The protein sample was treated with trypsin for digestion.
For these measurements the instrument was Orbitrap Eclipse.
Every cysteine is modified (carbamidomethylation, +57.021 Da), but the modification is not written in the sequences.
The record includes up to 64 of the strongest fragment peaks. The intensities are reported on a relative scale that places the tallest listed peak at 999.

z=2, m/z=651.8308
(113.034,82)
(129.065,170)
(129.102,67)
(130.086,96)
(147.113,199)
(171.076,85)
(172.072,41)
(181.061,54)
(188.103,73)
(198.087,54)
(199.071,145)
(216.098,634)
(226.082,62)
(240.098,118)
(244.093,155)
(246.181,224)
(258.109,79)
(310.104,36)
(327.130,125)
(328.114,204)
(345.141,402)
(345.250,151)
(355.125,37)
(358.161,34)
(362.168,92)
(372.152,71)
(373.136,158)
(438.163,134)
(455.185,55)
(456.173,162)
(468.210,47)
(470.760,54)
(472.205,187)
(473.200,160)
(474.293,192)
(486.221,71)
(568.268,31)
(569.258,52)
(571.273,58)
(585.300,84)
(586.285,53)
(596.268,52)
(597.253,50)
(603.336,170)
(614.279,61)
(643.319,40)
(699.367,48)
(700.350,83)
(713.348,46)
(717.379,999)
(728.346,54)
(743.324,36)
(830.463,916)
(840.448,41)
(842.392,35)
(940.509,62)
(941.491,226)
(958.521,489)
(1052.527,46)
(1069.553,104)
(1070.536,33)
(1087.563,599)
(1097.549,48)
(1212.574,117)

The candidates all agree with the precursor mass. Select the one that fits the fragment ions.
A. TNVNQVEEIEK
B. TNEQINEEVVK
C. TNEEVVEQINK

Best fit: B

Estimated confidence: 0.99
Peak annotations: 129.102 -> y1-H2O; 130.086 -> y1-NH3; 147.113 -> y1; 188.103 -> a2; 198.087 -> b2-H2O; 199.071 -> b2-NH3; 216.098 -> b2; 226.082 -> int NE-H2O; 240.098 -> int EQ-H2O; 244.093 -> int NE; 246.181 -> y2; 258.109 -> int EQ; 327.130 -> b3-H2O; 328.114 -> b3-NH3; 345.141 -> b3; 345.250 -> y3; 355.125 -> int NEE-H2O; 358.161 -> int EEV; 372.152 -> int NEQ; 373.136 -> int NEE; 455.185 -> b4-H2O; 456.173 -> b4-NH3; 470.760 -> y8-H2O²⁺; 472.205 -> int NEEV; 473.200 -> b4; 474.293 -> y4; 486.221 -> int INEE; 568.268 -> b5-H2O; 569.258 -> b5-NH3; 586.285 -> b5; 603.336 -> y5; 643.319 -> precursor-NH3²⁺; 699.367 -> y6-H2O; 700.350 -> y6-NH3; 717.379 -> y6; 830.463 -> y7; 940.509 -> y8-H2O; 941.491 -> y8-NH3; 958.521 -> y8; 1069.553 -> y9-H2O; 1070.536 -> y9-NH3; 1087.563 -> y9